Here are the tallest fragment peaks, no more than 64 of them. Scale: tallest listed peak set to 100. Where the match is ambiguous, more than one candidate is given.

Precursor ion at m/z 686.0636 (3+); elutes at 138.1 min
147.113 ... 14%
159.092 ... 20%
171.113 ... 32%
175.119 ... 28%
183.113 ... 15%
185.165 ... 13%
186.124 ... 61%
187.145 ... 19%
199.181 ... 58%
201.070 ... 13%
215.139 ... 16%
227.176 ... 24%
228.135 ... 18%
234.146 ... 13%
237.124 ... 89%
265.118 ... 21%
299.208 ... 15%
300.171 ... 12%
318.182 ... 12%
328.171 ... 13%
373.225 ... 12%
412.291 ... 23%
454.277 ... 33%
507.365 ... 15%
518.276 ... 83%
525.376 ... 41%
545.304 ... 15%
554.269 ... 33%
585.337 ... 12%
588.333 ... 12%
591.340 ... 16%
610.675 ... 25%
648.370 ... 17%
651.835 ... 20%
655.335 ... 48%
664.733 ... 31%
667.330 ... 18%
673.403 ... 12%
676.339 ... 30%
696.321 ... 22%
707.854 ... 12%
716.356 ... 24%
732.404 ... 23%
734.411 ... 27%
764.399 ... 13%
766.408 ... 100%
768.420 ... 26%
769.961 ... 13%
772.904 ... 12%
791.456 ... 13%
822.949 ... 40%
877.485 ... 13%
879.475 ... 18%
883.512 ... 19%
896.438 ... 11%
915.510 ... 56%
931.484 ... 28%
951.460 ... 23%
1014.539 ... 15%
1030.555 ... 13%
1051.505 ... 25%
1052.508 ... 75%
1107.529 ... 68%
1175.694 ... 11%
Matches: {"LLGKLPFKEVYLHPM[Oxidation]VR": 0.99}
Formula: C98H158N24O22S
Precursor error: -0.7 ppm
Matched intensity: 48%
Measured neutral mass: 2055.169 Da
Ion assignments: y1 at 175.119, y4 at 518.276, y5 at 655.335, y5++ at 328.171, y6 at 768.420, y7 at 931.484, y8 at 1030.555, y12++ at 766.408, y13++ at 822.949, y15++ at 915.510, y15+++ at 610.675, y16+++ at 648.370, b2 at 227.176, b4 at 412.291, b5 at 525.376, b13++ at 769.961, y4-CH4SO at 454.277, y5-CH4SO at 591.340, y12-CH4SO++ at 734.411, y15-CH4SO++ at 883.512, b5-H2O at 507.365, a2 at 199.181, precursor-CH4SO+++ at 664.733, internal-LGK at 299.208, internal-PFK at 373.225, internal-PFKEVY at 764.399

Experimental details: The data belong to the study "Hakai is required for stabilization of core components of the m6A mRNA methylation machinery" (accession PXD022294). Sample origin: Drosophila melanogaster. The sample: strain: S2R+; material: cells; genotype: control knockdown (lacZ dsRNA). Cleaved with trypsin. Precursors were fragmented using HCD; instrument: Q Exactive Plus.